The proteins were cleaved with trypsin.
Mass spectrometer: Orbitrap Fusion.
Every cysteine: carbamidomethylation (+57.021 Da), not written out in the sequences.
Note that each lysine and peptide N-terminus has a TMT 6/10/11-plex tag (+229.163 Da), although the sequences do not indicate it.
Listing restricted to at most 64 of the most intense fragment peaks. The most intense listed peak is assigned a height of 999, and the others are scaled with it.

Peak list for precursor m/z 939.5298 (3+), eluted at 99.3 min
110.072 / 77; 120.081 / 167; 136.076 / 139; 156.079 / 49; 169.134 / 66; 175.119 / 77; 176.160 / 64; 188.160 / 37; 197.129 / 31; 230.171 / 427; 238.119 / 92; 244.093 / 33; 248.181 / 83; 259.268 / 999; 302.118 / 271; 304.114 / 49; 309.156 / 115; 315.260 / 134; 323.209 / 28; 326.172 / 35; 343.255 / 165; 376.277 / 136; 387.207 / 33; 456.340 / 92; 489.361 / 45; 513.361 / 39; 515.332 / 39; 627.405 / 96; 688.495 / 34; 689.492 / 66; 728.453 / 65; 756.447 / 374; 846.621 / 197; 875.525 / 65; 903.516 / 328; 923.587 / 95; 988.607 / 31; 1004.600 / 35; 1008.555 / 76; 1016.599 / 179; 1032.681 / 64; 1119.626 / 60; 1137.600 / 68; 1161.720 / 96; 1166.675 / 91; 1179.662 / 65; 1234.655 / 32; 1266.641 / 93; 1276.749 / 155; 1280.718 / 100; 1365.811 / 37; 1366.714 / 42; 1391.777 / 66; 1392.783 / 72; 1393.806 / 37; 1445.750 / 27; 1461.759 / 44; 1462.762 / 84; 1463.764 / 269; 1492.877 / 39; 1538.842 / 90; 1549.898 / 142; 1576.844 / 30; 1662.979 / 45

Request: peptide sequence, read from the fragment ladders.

The 3+ precursor at m/z 939.5298 corresponds to a neutral mass of 2815.568 Da.

The y ladder begins at 19.018 (water plus a proton) and is read from the C-terminus:
y1 376.277: +357.259 = K(+229.16)
y2 489.361: +113.084 = L/I
y3 846.621: +357.260 = K(+229.16)
y ion 1032.681: +186.060 = possibly W, or A + D, or E + G
y ion 1161.720: +129.039 = E
y ion 1276.749: +115.029 = D
y ion 1391.777: +115.028 = D
y ion 1538.842: +147.065 = F
From: last y ion; to: whole peptide (MH+); difference: 1277.73 = a stretch that the mass alone does not identify

b ions in order from the N-terminus, measured from a proton (1.007):
b1 343.255: +342.248 = L/I with the terminal +229.16
b2 456.340: +113.085 = L/I
b3 513.361: +57.021 = G
b4 627.405: +114.044 = N
b5 756.447: +129.042 = E
b6 903.516: +147.069 = F
b7 1016.599: +113.083 = L/I
b8 1179.662: +163.063 = Y

Between the cleavages of b 1179.662 and y 1538.842, by the precursor mass: 99.08 = V

Result: LLGNEFLYVFDDE[gap 186.060]KLK, incomplete where a mass is shown. L stands for leucine or isoleucine, which have the same mass.

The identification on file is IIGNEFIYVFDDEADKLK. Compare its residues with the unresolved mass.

The gap of 186.060 is AD, calculated 186.064.
Whole peptide: calculated 2815.562 Da, measured 2815.568.

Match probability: 99%
Ion assignments: 120.081 immonium F, 136.076 immonium Y, 230.171 whole tag, 315.260 a1, 343.255 b1, 376.277 y1, 456.340 b2, 489.361 y2, 513.361 b3, 627.405 b4, 728.453 a5, 756.447 b5, 846.621 y3, 875.525 a6, 903.516 b6, 988.607 a7, 1016.599 b7, 1032.681 y5, 1161.720 y6, 1179.662 b8, 1276.749 y7, 1391.777 y8, 1392.783 y8 M+1, 1538.842 y9